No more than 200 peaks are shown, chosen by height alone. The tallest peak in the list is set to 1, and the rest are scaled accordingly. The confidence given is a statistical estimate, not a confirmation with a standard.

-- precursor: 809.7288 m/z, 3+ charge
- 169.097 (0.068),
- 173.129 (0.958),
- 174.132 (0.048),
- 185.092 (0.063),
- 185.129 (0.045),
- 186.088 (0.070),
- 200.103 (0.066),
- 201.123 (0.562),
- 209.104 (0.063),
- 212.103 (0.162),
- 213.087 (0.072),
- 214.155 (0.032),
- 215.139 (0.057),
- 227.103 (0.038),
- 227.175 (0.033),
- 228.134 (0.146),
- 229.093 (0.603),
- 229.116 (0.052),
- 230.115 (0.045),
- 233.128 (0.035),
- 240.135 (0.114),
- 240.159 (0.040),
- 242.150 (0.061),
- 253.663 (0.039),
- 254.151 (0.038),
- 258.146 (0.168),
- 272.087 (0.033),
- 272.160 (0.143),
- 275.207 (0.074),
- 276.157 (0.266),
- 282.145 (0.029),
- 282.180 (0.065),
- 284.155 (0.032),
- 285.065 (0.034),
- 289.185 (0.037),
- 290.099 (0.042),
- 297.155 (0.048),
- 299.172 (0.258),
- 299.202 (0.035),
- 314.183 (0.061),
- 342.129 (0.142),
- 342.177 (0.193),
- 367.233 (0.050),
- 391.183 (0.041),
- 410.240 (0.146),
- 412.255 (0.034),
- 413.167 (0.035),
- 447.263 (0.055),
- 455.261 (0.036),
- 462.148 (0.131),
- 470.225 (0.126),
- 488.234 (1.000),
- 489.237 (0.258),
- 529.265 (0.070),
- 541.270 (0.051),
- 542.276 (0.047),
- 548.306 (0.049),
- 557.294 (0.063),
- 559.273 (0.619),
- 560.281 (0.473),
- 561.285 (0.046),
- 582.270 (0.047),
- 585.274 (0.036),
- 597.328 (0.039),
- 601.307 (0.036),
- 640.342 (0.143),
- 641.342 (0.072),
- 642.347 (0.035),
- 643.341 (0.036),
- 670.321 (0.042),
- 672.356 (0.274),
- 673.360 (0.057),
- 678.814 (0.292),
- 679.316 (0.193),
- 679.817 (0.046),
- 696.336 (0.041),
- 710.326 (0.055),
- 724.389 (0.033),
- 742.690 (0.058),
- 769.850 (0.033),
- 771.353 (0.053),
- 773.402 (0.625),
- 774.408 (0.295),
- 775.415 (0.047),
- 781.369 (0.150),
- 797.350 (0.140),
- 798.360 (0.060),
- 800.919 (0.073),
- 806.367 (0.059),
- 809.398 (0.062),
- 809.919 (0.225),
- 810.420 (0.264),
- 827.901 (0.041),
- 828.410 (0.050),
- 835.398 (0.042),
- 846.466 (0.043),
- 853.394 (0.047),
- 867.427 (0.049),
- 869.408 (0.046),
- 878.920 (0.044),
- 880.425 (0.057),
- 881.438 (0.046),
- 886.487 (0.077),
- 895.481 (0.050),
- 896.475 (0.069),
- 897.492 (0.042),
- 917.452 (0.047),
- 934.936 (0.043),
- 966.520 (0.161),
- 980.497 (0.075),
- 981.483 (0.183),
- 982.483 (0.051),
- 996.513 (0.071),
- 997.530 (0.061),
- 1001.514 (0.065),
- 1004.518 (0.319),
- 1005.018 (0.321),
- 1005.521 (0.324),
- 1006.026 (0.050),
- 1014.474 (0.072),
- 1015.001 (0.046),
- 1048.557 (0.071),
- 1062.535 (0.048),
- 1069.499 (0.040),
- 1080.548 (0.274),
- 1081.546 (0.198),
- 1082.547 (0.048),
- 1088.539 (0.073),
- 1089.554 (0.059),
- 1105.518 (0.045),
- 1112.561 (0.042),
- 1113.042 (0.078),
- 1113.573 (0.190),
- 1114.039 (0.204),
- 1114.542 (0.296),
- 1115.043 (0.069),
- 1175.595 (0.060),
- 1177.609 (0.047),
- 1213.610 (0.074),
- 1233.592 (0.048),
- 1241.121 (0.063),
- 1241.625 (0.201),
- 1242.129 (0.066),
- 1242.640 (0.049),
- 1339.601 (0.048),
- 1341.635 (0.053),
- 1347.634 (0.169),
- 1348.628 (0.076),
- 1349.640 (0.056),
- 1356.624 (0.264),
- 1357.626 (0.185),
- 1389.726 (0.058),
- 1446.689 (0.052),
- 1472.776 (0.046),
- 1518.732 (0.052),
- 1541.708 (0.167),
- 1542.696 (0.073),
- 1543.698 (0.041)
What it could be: {"SLAQEIMHAVGDSSDITLAPDEK": "99%"}
PTMs: none | Calculated mass: 2426.1635 Da | Precursor mass error: +0.4 ppm | Bonds covered: 16 of 22 | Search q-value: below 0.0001 | Species: Nematostella vectensis | Order taken from the database: S1-L2, I6-A9, G11-D12, E22-K23
Peak annotations: int. AP = 169.10; a2 = 173.13; a2 iso1 = 174.13; int. PD-CO = 185.09; int. LA = 185.13; int. AQ = 200.10; b2 = 201.12; int. HA = 209.10; int. PD = 213.09; int. IT = 215.14; int. AVG = 228.13; b3-H2O = 254.15; y2-H2O = 258.15; int. DSS-H2O = 272.09; b3 = 272.16; y2 = 276.16; int. LAP = 282.18; int. DSS = 290.10; int. PDE = 342.13; y3 = 391.18; int. APDE = 413.17; y4-H2O = 470.23; y4 = 488.23; y4 iso1 = 489.24; b5 = 529.27; y5-H2O = 541.27; y5 = 559.27; y5 iso1 = 560.28; y5 iso2 = 561.29; b13 2+ = 670.32; y6 = 672.36; y6 iso1 = 673.36; b15 2+ = 771.35; y7 = 773.40; y7 iso1 = 774.41; y7 iso2 = 775.42; b16 2+ = 827.90; b16 2+ iso1 = 828.41; b17-H2O 2+ = 869.41; y8 = 886.49; b9 = 981.48; b9 iso1 = 982.48; y9 = 1001.51; y19 2+ = 1014.47; b10-H2O = 1062.54; y20-H2O 2+ = 1069.50; b10 = 1080.55; b10 iso1 = 1081.55; b10 iso2 = 1082.55; y10 = 1088.54; y21-NH3 2+ = 1105.52; y21 2+ = 1114.04; y21 2+ iso1 = 1114.54; y21 2+ iso2 = 1115.04; y11 = 1175.60; y13 = 1347.63; y13 iso1 = 1348.63; y13 iso2 = 1349.64; y14 = 1446.69; b15 = 1541.71

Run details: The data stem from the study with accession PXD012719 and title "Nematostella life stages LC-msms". Species: Nematostella vectensis. The proteins were cleaved with trypsin. Fragmentation was carried out by HCD, with Q Exactive as the instrument.